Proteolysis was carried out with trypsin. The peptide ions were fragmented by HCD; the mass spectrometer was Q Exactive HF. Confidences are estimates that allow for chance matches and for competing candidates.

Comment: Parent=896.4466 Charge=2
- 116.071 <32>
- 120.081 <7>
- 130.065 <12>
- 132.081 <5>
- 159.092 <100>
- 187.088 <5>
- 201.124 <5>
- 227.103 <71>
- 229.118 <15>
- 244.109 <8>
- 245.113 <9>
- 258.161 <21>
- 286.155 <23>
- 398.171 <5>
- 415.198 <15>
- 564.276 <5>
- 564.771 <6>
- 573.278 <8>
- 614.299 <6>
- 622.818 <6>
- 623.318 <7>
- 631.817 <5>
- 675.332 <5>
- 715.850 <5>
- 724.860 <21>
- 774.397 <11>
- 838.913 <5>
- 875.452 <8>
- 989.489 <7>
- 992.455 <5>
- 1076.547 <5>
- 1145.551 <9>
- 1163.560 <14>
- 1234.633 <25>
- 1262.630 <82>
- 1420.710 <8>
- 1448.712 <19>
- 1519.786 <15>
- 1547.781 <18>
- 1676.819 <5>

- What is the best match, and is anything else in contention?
  GWFGARVTNSSVWVEP (confident, 99%)

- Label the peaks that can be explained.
  159.092: W immonium
1262.630: b12
227.103: y2-H2O
116.071: y1
1234.633: a12
286.155: int VW
258.161: int VW-CO
724.860: b13++
1448.712: b13
1547.781: b14
1519.786: a14
415.198: int WVE
229.118: int VE
1163.560: b11
774.397: b7
245.113: y2
1145.551: b11-H2O
244.109: b2
573.278: b11-H2O++
875.452: b8
1420.710: a13
989.489: b9
623.318: b12-H2O++ isotope
120.081: F immonium
622.818: b12-H2O++
201.124: int VT
1676.819: b15
838.913: b15++
631.817: b12++
715.850: b13-H2O++
675.332: b6

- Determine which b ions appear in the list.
  b2, b6, b7, b8, b9, b11, b12, b13, b14 and b15.

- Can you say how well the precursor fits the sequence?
  A theoretical m/z of 896.4443 puts the error at +2.6 ppm.

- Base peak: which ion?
  Identity of m/z 159.092: W immonium - the immonium ion of tryptophan.

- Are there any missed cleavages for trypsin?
  1 (after R6).